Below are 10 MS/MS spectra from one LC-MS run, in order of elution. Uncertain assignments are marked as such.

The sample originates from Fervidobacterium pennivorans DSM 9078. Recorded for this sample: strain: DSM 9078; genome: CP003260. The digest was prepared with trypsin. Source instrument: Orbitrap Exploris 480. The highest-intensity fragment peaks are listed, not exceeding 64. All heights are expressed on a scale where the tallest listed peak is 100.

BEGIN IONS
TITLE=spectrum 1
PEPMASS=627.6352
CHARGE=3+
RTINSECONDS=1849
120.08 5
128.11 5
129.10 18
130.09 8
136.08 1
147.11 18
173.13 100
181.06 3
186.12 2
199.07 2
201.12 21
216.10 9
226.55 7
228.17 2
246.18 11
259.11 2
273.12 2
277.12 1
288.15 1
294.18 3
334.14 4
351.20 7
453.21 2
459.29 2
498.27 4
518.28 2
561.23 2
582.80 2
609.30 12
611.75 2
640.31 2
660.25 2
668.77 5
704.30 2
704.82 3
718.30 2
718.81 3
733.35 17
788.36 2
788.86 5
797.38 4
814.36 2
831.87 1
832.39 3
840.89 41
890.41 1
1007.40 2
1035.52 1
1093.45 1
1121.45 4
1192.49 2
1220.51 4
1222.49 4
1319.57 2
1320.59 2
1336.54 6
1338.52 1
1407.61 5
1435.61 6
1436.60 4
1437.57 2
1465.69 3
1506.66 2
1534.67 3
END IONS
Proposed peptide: TVSQGEDEYRGAENVVK
Confidence: 99%
Peak labels:
m/z 173.13: y3++
m/z 840.89: y15++
m/z 201.12: b2
m/z 129.10: y1-H2O
m/z 147.11: y1
m/z 733.35: y13++
m/z 246.18: y2
m/z 216.10: SQ internal
m/z 130.09: y1-NH3
m/z 788.86: y14-NH3++
m/z 797.38: y14++
m/z 1465.69: y13
m/z 582.80: y10++
m/z 518.28: y9++
m/z 640.31: y11++
m/z 459.29: y4
m/z 228.17: y2-H2O
m/z 273.12: SQG internal
m/z 288.15: b3
m/z 136.08: immonium Y

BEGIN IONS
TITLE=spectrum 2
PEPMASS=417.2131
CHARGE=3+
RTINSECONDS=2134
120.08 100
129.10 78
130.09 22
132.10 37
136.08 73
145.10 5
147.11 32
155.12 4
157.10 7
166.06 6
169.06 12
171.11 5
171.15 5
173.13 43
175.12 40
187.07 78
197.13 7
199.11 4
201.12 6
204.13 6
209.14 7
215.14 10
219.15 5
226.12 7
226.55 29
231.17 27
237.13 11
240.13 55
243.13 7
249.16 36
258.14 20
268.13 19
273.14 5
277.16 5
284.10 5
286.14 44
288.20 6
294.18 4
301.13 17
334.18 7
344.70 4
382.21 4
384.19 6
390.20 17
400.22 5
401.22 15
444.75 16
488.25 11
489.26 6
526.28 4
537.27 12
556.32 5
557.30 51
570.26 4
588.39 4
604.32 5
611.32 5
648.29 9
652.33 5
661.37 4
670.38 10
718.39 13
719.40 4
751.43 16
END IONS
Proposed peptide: MKIDPQFGGEK
Confidence: 80%
Peak labels:
m/z 120.08: immonium F
m/z 129.10: y1-H2O
m/z 147.11: y1
m/z 130.09: y1-NH3
m/z 258.14: y2-H2O
m/z 390.20: y4
m/z 537.27: y5
m/z 488.25: b4
m/z 648.29: y6-NH3

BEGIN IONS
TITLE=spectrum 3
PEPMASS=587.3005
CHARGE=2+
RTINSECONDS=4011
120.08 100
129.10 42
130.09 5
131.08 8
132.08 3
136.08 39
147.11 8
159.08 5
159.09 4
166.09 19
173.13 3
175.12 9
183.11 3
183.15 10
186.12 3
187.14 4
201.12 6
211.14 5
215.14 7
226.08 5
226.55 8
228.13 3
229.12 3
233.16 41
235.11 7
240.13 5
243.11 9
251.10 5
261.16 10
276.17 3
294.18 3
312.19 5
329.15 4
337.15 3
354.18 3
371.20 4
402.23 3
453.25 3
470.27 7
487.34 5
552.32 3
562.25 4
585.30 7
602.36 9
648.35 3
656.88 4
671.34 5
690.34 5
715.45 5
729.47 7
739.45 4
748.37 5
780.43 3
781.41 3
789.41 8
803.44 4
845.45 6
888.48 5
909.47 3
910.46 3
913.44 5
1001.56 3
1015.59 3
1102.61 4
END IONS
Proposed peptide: FLNQKVDYF
Confidence: 30%
Peak labels:
m/z 120.08: immonium F
m/z 233.16: a2
m/z 136.08: immonium Y
m/z 166.09: y1
m/z 261.16: b2
m/z 243.11: NQ internal
m/z 470.27: NQKV internal
m/z 845.45: b7
m/z 913.44: y7
m/z 671.34: y5
m/z 329.15: y2
m/z 371.20: NQK internal
m/z 228.13: LN internal

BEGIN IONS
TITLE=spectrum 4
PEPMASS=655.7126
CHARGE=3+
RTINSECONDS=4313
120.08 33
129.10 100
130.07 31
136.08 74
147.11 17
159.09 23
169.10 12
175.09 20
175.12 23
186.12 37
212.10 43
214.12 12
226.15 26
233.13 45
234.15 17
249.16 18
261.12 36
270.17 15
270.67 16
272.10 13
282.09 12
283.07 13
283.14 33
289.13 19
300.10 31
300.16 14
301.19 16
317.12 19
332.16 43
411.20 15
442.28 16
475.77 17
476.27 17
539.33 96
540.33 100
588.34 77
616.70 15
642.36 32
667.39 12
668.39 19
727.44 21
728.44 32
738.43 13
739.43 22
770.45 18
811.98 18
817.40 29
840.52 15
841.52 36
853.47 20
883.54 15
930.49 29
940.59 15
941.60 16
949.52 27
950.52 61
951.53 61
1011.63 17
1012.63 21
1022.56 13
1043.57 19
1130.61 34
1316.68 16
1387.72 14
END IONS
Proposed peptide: DPKLEVGELVLKGEIPAR isolated at M+2
Confidence: 65%
Peak labels:
m/z 588.34: b11-H2O++
m/z 642.36: y6
m/z 175.12: y1
m/z 770.45: y7
m/z 811.98: y15++
m/z 883.54: y8
m/z 616.70: y17+++

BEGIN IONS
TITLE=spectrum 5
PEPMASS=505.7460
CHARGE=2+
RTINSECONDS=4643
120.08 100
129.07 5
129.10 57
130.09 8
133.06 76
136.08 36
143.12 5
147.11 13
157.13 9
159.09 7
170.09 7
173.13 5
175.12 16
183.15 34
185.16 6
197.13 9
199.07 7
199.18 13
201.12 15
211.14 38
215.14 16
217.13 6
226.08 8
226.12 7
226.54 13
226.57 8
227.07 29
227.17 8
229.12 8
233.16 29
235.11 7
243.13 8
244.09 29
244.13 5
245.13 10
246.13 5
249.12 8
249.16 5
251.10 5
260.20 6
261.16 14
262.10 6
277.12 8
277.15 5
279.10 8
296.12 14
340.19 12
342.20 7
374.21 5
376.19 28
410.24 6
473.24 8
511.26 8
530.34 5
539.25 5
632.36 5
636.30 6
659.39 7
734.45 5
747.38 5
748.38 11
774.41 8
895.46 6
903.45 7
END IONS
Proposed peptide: FLDYPIEN
Confidence: 99%
Peak labels:
m/z 120.08: immonium F
m/z 133.06: y1
m/z 136.08: immonium Y
m/z 244.09: y2-H2O
m/z 233.16: a2
m/z 376.19: b3
m/z 261.16: b2
m/z 340.19: PIE internal
m/z 511.26: a4
m/z 262.10: y2
m/z 636.30: b5
m/z 374.21: YPI internal
m/z 539.25: b4

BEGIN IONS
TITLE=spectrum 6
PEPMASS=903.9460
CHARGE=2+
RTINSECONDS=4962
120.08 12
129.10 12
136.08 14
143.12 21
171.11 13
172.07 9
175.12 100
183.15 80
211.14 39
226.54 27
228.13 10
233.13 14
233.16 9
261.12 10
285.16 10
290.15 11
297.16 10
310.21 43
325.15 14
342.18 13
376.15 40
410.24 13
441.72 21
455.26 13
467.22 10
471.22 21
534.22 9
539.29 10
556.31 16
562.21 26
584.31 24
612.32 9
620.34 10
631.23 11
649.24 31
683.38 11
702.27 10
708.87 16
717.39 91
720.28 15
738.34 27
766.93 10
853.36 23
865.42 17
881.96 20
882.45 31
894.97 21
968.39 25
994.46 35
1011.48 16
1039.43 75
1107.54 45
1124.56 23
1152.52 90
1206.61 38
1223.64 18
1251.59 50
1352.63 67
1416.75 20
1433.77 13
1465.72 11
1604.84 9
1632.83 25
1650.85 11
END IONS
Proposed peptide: GIGNLTVIAN[Deamidated]DTAFEDR
Confidence: 99%
Peak labels:
m/z 175.12: y1
m/z 1152.52: y10
m/z 1039.43: y9
m/z 1352.63: y12
m/z 1251.59: y11
m/z 738.34: y6
m/z 968.39: y8
m/z 853.36: y7
m/z 143.12: a2
m/z 556.31: b6
m/z 325.15: b4-NH3
m/z 171.11: b2
m/z 455.26: b5
m/z 342.18: b4
m/z 120.08: immonium F
m/z 1465.72: y13
m/z 290.15: y2
m/z 539.29: b6-NH3
m/z 285.16: IGN internal
m/z 228.13: b3

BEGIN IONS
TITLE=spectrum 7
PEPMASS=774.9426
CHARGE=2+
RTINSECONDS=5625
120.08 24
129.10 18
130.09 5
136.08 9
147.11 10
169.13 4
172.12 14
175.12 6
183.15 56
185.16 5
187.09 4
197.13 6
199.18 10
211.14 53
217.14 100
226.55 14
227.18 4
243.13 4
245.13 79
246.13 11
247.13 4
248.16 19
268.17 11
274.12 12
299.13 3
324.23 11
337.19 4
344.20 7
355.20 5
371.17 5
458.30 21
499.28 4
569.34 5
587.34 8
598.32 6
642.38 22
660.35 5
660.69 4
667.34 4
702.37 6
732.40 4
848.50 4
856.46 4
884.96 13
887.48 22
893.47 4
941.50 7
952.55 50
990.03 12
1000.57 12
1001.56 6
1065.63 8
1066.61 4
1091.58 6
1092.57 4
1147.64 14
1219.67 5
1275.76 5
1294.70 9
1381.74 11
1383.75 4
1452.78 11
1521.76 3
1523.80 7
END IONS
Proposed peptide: SWPIIPNVPGVELK
Confidence: 85%
Peak labels:
m/z 952.55: y9
m/z 642.38: y6
m/z 129.10: y1-H2O
m/z 274.12: b2
m/z 147.11: y1
m/z 1065.63: y10
m/z 371.17: b3
m/z 1275.76: y12
m/z 130.09: y1-NH3

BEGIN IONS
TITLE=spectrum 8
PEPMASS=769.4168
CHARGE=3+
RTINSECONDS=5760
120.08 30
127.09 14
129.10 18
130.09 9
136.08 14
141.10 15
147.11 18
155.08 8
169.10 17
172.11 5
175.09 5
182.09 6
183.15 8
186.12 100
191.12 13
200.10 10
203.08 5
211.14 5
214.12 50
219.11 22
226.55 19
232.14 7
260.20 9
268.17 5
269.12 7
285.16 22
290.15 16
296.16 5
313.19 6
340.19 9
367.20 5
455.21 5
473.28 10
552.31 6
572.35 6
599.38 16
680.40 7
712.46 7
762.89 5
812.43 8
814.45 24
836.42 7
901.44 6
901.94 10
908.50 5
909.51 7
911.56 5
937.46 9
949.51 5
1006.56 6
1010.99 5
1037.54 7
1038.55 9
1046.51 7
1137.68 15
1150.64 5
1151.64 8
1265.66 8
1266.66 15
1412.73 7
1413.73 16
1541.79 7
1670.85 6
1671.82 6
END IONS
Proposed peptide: GPLYPNGIPIEDEAQLPELIK
Confidence: 90%
Peak labels:
m/z 129.10: y1-H2O
m/z 147.11: y1
m/z 599.38: y5
m/z 127.09: a2
m/z 136.08: immonium Y
m/z 130.09: y1-NH3
m/z 260.20: y2
m/z 155.08: b2
m/z 812.43: b8
m/z 712.46: y6
m/z 911.56: y8
m/z 268.17: b3

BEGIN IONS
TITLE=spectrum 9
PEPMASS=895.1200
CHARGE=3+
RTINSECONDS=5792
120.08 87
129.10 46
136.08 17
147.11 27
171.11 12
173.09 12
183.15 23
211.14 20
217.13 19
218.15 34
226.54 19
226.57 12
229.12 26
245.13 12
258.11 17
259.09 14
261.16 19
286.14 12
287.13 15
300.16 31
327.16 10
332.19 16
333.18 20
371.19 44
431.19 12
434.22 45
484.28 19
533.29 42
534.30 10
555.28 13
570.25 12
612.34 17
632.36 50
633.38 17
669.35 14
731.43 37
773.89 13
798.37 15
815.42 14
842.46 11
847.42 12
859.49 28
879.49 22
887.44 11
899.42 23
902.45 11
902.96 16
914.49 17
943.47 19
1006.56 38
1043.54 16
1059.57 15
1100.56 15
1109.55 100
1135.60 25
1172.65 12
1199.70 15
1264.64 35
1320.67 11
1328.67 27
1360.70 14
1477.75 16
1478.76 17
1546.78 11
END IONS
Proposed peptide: TANVSDKVVEGIDFVPLTVEYMEK
Confidence: 99%
Peak labels:
m/z 1109.55: y9
m/z 120.08: immonium F
m/z 129.10: y1-H2O
m/z 300.16: EGI internal
m/z 147.11: y1
m/z 1328.67: b13
m/z 899.42: y7
m/z 136.08: immonium Y
m/z 914.49: b9
m/z 1043.54: b10
m/z 287.13: b3
m/z 1100.56: b11
m/z 798.37: y6
m/z 669.35: y11-H2O++
m/z 815.42: b8
m/z 555.28: y9++
m/z 570.25: y4
m/z 173.09: b2
m/z 286.14: VEG internal

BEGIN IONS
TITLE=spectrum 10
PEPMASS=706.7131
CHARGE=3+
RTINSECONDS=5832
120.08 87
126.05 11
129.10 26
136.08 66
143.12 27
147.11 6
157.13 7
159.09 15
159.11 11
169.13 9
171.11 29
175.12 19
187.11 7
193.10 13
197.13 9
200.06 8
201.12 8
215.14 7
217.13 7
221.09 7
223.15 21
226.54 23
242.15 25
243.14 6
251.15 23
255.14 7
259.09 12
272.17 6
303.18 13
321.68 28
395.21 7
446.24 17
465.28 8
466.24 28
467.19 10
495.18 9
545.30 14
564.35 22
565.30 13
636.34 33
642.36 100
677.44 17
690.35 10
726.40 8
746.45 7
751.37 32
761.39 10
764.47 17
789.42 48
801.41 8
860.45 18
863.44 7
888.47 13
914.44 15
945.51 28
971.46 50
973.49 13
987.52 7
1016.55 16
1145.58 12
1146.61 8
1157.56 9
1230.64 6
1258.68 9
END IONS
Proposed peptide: AVALYENVLEAGVFPVSSPR
Confidence: 99%
Peak labels:
m/z 642.36: y6
m/z 120.08: immonium F
m/z 136.08: immonium Y
m/z 789.42: y7
m/z 171.11: b2
m/z 321.68: y6++
m/z 945.51: y9
m/z 143.12: a2
m/z 242.15: b3
m/z 175.12: y1
m/z 860.45: b8
m/z 446.24: y4
m/z 1016.55: y10
m/z 545.30: y5
m/z 1145.58: y11
m/z 159.11: VS-CO internal
m/z 197.13: PV internal
m/z 169.13: PV-CO internal
m/z 1258.68: y12
m/z 395.21: y7++
m/z 187.11: VS internal
m/z 215.14: LE-CO internal
m/z 255.14: y2-NH3
m/z 243.14: LE internal
m/z 272.17: y2
m/z 1230.64: b12